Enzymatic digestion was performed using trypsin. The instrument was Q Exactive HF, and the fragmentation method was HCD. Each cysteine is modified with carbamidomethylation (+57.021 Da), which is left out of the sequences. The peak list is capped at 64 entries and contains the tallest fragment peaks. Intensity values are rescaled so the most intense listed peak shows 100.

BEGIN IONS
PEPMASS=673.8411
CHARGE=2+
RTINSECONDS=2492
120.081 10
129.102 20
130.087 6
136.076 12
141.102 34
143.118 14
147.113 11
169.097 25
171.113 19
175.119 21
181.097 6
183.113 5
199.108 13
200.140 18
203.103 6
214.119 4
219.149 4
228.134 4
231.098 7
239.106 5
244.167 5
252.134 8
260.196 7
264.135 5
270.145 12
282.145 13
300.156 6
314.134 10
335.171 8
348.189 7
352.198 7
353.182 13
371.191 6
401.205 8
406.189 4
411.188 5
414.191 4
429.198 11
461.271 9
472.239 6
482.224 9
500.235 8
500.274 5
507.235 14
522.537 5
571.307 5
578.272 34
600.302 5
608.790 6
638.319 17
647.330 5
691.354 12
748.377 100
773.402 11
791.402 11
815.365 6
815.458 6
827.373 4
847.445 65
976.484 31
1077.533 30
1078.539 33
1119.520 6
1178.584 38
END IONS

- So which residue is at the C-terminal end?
  Arginine, written R.

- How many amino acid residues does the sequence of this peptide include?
  A total of 13 residues.

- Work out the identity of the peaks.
  748.38 = y(7), 847.45 = y(8), 1178.58 = y(11), 578.27 = y(5), 141.10 = a(2), 1078.54 = y(10) iso1, 976.48 = y(9), 1077.53 = y(10), 169.10 = b(2), 175.12 = y(1), 171.11 = int(GL), 638.32 = y(12)^2, 143.12 = int(GL-28), 507.24 = y(4), 282.15 = int(PTT-18), 199.11 = int(PT), 353.18 = b(4)-18, 270.15 = b(3), 691.35 = y(6), 429.20 = int(PTTE), 482.22 = b(5)-18, 500.24 = b(5), 252.13 = b(3)-18, 231.10 = int(TE), 300.16 = int(PTT), 472.24 = a(5), 203.10 = int(TT), 371.19 = b(4), 181.10 = int(PT-18), 406.19 = y(3)

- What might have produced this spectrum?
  {"APTTEVGLATACR": "99%"}

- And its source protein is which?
  Tocopherol cyclase, chloroplastic (VTE1, Q94FY7, Arabidopsis thaliana), residues 395 to 407; number of other genes with the same peptide: 1.

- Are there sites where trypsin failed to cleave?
  The peptide contains none.

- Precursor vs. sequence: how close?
  +1.2 ppm, based on a calculated m/z of 673.8403.

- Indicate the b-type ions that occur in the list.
  b2, b3, b4 and b5.